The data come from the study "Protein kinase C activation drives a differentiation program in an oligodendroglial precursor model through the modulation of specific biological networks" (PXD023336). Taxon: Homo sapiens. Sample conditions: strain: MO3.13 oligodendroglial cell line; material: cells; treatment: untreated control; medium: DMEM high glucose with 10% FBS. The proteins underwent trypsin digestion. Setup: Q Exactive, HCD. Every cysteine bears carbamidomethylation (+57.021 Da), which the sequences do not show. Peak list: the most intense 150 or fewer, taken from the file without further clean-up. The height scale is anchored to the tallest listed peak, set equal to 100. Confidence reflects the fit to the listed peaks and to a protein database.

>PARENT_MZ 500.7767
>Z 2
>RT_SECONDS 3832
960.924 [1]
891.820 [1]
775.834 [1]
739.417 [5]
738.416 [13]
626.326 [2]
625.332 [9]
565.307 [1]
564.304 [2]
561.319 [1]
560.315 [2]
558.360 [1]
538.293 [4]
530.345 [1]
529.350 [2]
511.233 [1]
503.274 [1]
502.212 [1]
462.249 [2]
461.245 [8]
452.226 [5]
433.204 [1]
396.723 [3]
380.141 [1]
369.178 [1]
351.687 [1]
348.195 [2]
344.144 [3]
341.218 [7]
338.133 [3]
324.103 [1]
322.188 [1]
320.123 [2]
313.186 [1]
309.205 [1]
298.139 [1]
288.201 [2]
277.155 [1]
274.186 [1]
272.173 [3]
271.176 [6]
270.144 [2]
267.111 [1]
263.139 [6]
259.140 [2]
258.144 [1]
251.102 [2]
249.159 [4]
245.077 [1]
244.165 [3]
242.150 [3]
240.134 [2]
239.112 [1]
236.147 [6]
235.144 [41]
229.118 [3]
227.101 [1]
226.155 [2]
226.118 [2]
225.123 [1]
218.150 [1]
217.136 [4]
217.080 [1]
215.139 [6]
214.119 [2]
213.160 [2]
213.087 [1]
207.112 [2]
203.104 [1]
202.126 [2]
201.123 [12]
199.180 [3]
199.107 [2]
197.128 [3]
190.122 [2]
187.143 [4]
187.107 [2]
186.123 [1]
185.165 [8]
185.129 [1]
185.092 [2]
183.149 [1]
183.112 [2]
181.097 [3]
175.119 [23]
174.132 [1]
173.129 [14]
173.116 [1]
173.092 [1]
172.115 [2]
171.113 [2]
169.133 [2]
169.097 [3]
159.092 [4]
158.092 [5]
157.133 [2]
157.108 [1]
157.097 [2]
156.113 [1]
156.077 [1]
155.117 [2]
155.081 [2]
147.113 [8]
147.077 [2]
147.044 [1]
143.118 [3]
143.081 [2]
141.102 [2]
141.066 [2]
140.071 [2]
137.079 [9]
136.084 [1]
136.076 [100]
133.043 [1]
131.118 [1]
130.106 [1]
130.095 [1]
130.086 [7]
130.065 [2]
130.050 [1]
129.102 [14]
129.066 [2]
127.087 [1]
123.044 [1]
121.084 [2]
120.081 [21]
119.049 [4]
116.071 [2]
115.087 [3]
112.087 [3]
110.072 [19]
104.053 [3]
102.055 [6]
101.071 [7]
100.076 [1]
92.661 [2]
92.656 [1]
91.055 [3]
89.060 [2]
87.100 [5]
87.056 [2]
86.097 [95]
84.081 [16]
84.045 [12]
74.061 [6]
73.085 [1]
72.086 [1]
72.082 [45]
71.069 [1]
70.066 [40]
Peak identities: 175.119 y1 +R | 288.201 y2 +L | 538.293 y4 +SY | 625.332 y5 +S | 738.416 y6 +L | 263.139 b2 +YV | 157.108 y1-H2O | 158.092 y1-NH3 | 271.176 y2-NH3 | 235.144 a2 | 173.129 LS-CO internal | 183.112 LS-H2O internal | 185.165 VL-CO internal | 201.123 LS internal | 213.160 VL internal | 249.159 YL-CO internal | 251.102 SY internal | 277.155 YL internal | 320.123 SSY-H2O internal | 338.133 SSY internal | 72.082 imm. V | 86.097 imm. L/I | 112.087 imm. R-NH3 | 136.076 imm. Y | 73.085 imm. V 13C | 87.100 imm. L/I 13C | 137.079 imm. Y 13C | 174.132 LS-CO internal 13C | 202.126 LS internal 13C | 236.147 a2 13C | 739.417 y6 13C
What it could be: {"YVLSSYLR": "almost certain, 98%"}
Molecular formula: C47H73N11O13 | Calculated monoisotopic mass: 999.5389 Da | Precursor error: -0.1 ppm | Explained intensity: 54% | From protein: DNA replication complex GINS protein SLD5 (GINS4, Q9BRT9) | Location: 87-94 | Species: Homo sapiens | Precursor neutral mass: 999.539 Da | Order not fixed by the main ion series: Y1-V2, S5-Y6